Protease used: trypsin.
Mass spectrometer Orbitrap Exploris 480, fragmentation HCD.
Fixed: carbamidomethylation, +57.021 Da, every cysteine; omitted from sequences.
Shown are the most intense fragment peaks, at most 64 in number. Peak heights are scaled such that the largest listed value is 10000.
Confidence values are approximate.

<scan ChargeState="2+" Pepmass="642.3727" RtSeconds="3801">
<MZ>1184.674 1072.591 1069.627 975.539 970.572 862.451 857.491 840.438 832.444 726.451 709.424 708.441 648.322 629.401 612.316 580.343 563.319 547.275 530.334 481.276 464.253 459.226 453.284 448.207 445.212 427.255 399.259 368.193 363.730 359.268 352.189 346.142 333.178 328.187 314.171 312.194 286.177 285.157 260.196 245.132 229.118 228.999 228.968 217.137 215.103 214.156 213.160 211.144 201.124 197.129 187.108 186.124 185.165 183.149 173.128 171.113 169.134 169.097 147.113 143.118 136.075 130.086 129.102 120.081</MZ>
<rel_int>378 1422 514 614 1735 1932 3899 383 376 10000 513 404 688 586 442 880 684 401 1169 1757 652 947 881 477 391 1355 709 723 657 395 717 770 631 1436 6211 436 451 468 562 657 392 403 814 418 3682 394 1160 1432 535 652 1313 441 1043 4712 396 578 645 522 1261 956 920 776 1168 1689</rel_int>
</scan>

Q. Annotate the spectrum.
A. [(147.113, "y1"), (359.268, "y3"), (530.334, "y5"), (629.401, "y6"), (726.451, "y7"), (363.730, "y7 2+"), (857.491, "y8"), (970.572, "y9"), (1069.627, "y10"), (1184.674, "y11"), (215.103, "b2"), (314.171, "b3"), (427.255, "b4"), (129.102, "y1-H2O"), (130.086, "y1-NH3"), (709.424, "y7-NH3"), (187.108, "a2"), (286.177, "a3"), (399.259, "a4"), (169.134, "internal PV-CO"), (185.165, "internal VL-CO"), (197.129, "internal PV"), (213.160, "internal VL"), (217.137, "internal LM-CO"), (245.132, "internal LM"), (285.157, "internal GNL"), (328.187, "internal DVL"), (368.193, "internal PVGN"), (459.226, "internal DVLM"), (481.276, "internal PVGNL"), (580.343, "internal PVGNLV")]

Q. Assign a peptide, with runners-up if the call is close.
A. VDVLMPVGNLVK
Est. probability: 99%

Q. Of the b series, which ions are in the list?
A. b2, b3 and b4.